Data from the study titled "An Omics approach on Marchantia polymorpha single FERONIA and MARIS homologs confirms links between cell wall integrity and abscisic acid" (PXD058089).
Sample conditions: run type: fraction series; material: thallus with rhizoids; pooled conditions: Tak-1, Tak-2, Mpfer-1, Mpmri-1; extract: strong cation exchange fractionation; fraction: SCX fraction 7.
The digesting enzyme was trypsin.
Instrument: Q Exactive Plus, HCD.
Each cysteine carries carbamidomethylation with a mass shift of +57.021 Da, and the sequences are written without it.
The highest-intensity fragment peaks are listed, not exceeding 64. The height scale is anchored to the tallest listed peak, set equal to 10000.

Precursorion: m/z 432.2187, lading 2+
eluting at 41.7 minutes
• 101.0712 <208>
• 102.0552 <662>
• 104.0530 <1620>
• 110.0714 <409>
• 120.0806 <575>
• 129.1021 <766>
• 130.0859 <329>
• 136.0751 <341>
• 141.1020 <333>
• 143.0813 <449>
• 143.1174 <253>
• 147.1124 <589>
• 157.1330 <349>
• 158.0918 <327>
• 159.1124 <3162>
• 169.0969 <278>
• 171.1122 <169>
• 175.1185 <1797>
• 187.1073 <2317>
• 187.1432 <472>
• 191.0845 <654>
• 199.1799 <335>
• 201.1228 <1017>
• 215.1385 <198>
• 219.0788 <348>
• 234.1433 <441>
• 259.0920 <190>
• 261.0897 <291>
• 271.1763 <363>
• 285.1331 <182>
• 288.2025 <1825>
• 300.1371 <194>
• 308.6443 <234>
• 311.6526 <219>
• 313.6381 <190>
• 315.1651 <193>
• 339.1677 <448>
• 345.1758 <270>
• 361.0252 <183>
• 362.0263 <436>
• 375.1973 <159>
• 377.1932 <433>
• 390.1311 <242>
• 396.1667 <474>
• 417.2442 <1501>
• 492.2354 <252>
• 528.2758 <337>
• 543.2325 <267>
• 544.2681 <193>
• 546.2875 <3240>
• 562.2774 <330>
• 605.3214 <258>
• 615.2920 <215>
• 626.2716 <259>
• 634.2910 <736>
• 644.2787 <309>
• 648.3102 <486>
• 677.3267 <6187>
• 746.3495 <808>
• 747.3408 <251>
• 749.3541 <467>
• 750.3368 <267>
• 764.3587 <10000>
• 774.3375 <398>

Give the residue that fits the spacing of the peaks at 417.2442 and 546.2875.
It works out to 129.0433, which fits glutamate (E) (residue mass 129.0426).

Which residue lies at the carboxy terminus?
Arginine, symbol R.

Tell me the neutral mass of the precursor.
That works out to 862.423 Da: (m/z − 1.00728) × 2.

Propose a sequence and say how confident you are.
VSMEELR [99%]

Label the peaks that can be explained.
y(1)	175.1185
y(2)	288.2025
y(3)	417.2442
y(4)	546.2875
y(5)	677.3267
y(5)(2+)	339.1677
y(6)	764.3587
b(2)	187.1073
y(1)-NH3	158.0918
y(2)-NH3	271.1763
y(4)-H2O	528.2758
y(6)-H2O	746.3495
b(2)-H2O	169.0969
b(3)-H2O	300.1371
a(2)	159.1124
int SM-CO	191.0845
int SM	219.0788
int EE	259.0920
int ME	261.0897
int MEE	390.1311
Imm-E	102.0552
Imm-M	104.0530

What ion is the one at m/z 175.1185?
The peak at m/z 175.1185 is assigned to y(1), which represents the last residue (R), charge 1+.

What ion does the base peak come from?
For m/z 764.3587, the assignment is y(6): the last 6 residues (SMEELR), charge 1+.

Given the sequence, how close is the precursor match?
The mass error is +1.1 ppm, as the calculated m/z is 432.2182.

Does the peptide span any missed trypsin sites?
No site was missed.